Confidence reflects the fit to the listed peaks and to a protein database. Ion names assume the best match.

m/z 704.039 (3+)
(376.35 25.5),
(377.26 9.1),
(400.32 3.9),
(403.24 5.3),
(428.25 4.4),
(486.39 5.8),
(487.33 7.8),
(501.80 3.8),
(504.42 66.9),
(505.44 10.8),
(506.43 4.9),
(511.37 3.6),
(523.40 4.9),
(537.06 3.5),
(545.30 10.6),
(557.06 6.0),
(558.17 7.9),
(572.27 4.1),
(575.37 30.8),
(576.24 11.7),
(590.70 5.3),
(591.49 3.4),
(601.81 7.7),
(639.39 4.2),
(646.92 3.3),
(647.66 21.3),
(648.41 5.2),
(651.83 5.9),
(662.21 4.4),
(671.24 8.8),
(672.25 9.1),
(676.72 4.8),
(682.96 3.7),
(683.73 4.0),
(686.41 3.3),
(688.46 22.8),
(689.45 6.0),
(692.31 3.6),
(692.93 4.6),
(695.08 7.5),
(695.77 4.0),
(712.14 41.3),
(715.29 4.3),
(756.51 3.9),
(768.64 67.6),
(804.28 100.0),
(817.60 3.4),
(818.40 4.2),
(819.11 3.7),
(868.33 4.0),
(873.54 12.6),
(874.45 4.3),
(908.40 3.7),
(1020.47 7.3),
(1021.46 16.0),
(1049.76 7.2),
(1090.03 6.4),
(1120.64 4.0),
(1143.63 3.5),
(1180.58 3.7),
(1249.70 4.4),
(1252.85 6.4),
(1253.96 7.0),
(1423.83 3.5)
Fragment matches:
y1 +K[TMT6plex] 376.35
y2 +Q 504.42
y3 +A 575.37
y4 +L 688.46
y5 +E 817.60
b7 873.54
b8 +F 1020.47
b9 +C[Carbamidomethyl] 1180.58
b10^2 +I 647.66
b11^2 +E 712.14
b12^2 +L 768.64
b13^2 +A 804.28
y2-NH3 487.33
b7-H2O^2 428.25
b8-H2O^2 501.80
y1 isotope 377.26
y2 isotope 505.44
y3 isotope 576.24
b7 isotope 874.45
Best hit: [TMT6plex]-ANANDSAFC[Carbamidomethyl]IELAQK[TMT6plex] (confident)
Molecular formula: C85[13C]8H150N22[15N]2O29S; Explained intensity: 65%; Backbone bonds with an ion: 8 of 14; From protein: Pyrophosphate:fructose 6-phosphate phosphotransferase (PAPYR_7759, A0ABQ8UHM6); Location: 532-546; Neutral mass: 2109.095 Da

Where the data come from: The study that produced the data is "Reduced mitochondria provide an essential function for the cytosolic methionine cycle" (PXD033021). The sample derives from Paratrimastix pyriformis. Recorded for this sample: material: cells; tmt channels: differential centrifugation subcellular fractions (LOPIT). enzyme=trypsin. The instrument in this experiment was Orbitrap Fusion; ions were fragmented by CID. Fragment masses are of low resolution, good to about 0.5 m/z.